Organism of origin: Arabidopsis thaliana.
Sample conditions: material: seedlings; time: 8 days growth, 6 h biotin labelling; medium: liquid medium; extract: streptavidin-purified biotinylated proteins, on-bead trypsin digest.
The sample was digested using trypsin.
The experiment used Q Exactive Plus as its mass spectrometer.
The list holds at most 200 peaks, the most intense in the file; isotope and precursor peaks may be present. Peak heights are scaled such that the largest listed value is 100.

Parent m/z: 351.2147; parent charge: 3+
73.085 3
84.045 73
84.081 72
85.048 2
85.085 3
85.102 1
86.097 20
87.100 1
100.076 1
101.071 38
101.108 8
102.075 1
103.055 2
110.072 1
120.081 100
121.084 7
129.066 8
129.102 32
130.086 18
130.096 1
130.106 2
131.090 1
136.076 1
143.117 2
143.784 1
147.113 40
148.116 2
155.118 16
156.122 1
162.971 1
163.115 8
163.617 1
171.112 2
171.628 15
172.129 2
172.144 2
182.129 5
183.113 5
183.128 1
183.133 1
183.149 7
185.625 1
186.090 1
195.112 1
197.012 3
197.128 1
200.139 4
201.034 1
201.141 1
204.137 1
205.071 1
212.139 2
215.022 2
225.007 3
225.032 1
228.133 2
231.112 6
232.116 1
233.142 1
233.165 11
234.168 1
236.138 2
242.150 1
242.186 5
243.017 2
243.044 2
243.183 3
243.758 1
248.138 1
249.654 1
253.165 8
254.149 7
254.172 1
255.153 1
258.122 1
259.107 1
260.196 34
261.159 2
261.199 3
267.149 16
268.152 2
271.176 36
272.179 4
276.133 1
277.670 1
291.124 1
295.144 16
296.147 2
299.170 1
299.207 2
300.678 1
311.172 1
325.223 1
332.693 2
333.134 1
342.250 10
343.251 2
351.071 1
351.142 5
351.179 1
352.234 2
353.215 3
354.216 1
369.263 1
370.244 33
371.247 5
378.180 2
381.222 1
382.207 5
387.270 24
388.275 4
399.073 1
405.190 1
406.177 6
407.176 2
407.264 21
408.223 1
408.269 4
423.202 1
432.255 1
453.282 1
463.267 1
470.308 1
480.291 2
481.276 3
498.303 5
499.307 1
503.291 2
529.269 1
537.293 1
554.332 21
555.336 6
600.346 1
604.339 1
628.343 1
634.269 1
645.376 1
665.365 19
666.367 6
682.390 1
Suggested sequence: KAAVQFFLK (high)
Mods: none; Formula: C52H82N12O11; Theoretical neutral mass: 1050.6226 Da; Mass error: -0.3 ppm; Cleavages seen: 7 of 8; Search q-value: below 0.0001; Neutral mass: 1050.622 Da
Assignments: 120.081 imm(F) | 84.045 imm(Q-NH3) | 84.081 imm(K-NH3) | 147.113 y1 | 101.071 imm(Q) | 271.176 b3 | 260.196 y2 | 370.244 b4 | 129.102 y1-H2O | 554.332 y4 | 407.264 y3 | 86.097 imm(L/I) | 665.365 y5-NH3 | 130.086 y1-NH3 | 267.149 internal FF-CO | 295.144 internal FF | 342.250 a4 | 101.108 a1 | 253.165 b3-H2O | 254.149 b3-NH3 | 121.084 imm(F) 13C | 555.336 y4 13C | 666.367 y5-NH3 13C | 182.129 b2-H2O | 242.186 y2-H2O | 371.247 b4 13C | 498.303 b5 | 183.113 b2-NH3 | 408.269 y3 13C | 200.139 b2 | 272.179 b3 13C | 85.085 imm(K-NH3) 13C | 481.276 b5-NH3 | 353.215 b4-NH3 | 261.199 y2 13C | 243.183 a3 | 268.152 internal FF-CO 13C | 171.112 internal AV | 143.117 internal AV-CO | 261.159 y6+++ | 148.116 y1 13C | 172.144 a2 | 85.048 imm(Q-NH3) 13C | 296.147 internal FF 13C | 343.251 a4 13C | 228.133 internal VQ | 130.106 y1-H2O 13C | 480.291 b5-H2O | 299.170 internal AVQ | 276.133 internal QF | 423.202 internal QFF | 242.150 internal AAV | 354.216 b4-NH3 13C | 255.153 b3-NH3 13C | 204.137 y3++ | 87.100 imm(L/I) 13C | 645.376 b6 | 682.390 y5 | 183.133 b2-H2O 13C | 470.308 a5 | 131.090 y1-NH3 13C | 185.625 b4++ | 628.343 b6-NH3 | 102.075 imm(Q) 13C | 277.670 y4++ | 248.138 internal QF-CO | 249.654 b5++ | 499.307 b5 13C | 201.141 b2 13C | 254.172 b3-H2O 13C